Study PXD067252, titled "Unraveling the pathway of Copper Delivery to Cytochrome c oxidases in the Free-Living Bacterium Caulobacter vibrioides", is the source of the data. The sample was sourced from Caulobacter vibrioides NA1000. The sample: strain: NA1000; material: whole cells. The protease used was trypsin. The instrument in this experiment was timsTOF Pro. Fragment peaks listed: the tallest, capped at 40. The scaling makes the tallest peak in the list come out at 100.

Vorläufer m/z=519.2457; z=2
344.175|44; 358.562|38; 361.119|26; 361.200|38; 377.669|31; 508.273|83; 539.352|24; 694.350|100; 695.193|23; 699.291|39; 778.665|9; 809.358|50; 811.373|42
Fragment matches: y2 +WR 361.200, y3 +F 508.273, y4 +W 694.350, y5 +D 809.358, y2-NH3 344.175
Call: DLDWFWR, 0.98
PTMs: none | Molecular formula: C51H64N12O12 | Mass error: +0.2 ppm | Matched intensity: 58% | Backbone bonds with an ion: 4 of 6 | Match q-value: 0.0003 | Source protein: Membrane alanine aminopeptidase (CCNA_01202, A0A0H3C5Y0) | Residues: 577-583 | Species: Caulobacter vibrioides | Precursor neutral mass: 1036.477 Da | Stretches of unproven order: D1-L2, W6-R7